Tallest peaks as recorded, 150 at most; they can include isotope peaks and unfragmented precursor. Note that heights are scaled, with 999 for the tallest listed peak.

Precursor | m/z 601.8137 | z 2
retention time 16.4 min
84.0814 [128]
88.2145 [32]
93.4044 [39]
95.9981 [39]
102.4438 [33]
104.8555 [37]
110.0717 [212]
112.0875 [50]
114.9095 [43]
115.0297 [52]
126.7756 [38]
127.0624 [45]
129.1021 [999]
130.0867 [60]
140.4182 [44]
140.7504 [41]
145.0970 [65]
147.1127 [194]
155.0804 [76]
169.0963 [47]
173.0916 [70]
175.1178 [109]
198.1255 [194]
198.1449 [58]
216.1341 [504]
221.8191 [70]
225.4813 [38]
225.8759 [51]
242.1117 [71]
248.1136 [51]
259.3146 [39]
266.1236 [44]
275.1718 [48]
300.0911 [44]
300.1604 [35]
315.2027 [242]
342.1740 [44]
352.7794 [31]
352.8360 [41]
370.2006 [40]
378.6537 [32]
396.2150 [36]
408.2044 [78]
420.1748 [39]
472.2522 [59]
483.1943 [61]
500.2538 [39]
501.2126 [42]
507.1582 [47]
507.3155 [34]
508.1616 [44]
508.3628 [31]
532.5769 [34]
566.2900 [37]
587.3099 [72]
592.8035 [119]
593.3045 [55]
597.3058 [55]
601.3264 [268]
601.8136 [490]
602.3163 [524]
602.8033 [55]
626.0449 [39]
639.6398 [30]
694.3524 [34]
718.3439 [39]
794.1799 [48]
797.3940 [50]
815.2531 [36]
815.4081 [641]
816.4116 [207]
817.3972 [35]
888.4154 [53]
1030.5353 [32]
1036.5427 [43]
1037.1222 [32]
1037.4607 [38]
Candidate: ATSKPMGGSAPAK (confidence 99%)
Mods: none
Formula: C50H87N15O17S
Monoisotopic mass: 1201.6125 Da
Precursor mass error: +0.3 ppm
Bond coverage: 9 of 12
Neutral mass: 1201.613 Da
Fragment ions:
y_1 +K: 147.1127
y_3 +PA: 315.2027
y_7: 587.3099
y_8 +M: 718.3439
y_9 +P: 815.4081
y_9++: 408.2044
y_10++ +K: 472.2522
y_11 +S: 1030.5353
y_12++ +T: 566.2900
b_2 +AT: 173.0916
b_9: 817.3972
b_10 +A: 888.4154
y_1-H2O: 129.1021
y_1-NH3: 130.0867
y_9-H2O: 797.3940
b_2-H2O: 155.0804
b_3-H2O: 242.1117
b_4-H2O: 370.2006
a_2: 145.0970
p-H2O++: 592.8035
p++: 601.8136
int. PMGGSA: 501.2126
immonium K-NH3: 84.0814
p-H2O++ isotope: 593.3045
p++ isotope: 602.3163
y_9 isotope: 816.4116

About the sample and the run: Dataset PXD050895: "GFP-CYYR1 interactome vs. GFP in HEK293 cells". organism=Homo sapiens. Recorded for this sample: strain: HEK293; material: cell lysate; extract: GFP-Trap affinity pull-down. Proteins were proteolysed with trypsin. Acquired on Q Exactive HF-X with HCD.